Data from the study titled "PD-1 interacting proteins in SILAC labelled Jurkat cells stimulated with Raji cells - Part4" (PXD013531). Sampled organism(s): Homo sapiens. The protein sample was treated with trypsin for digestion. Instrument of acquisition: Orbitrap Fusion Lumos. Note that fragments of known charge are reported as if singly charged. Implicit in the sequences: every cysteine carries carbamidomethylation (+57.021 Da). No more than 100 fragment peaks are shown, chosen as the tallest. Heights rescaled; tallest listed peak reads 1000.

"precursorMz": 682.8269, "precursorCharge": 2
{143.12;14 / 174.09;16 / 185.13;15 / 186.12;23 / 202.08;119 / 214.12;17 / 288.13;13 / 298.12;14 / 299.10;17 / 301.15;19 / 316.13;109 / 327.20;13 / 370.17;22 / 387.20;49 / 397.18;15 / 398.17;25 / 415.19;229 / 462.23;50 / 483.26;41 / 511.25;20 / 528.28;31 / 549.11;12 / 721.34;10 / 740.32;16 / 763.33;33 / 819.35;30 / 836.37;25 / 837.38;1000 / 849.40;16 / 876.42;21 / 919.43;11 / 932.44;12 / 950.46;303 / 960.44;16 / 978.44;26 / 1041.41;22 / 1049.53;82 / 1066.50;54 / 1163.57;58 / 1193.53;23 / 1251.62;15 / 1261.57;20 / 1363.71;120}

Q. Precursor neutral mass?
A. 1363.639 Da, calculated as (m/z − 1.00728) × 2.

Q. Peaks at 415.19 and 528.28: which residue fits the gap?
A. The match is leucine or isoleucine (L/I): gap 113.09, residue mass 113.08.

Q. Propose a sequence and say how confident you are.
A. NSNVIPYDYNR[Label:13C(6)15N(4)]
Conf.: 0.99
Other candidates: none

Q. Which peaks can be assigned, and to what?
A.
174.09  a2
185.13  y1
186.12  int. NV-CO
202.08  b2
214.12  int. NV
288.13  a3
298.12  b3-H2O
299.10  b3-NH3
301.15  int. SNV
316.13  b3
327.20  int. NVI
387.20  a4
397.18  b4-H2O
398.17  b4-NH3
415.19  b4
462.23  y3
511.25  b5-NH3
528.28  b5
740.32  y5
837.38  y6
950.46  y7
1049.53  y8
1163.57  y9

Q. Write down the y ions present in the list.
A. y1, y3, y5, y6, y7, y8 and y9.

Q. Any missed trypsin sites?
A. No missed cleavages.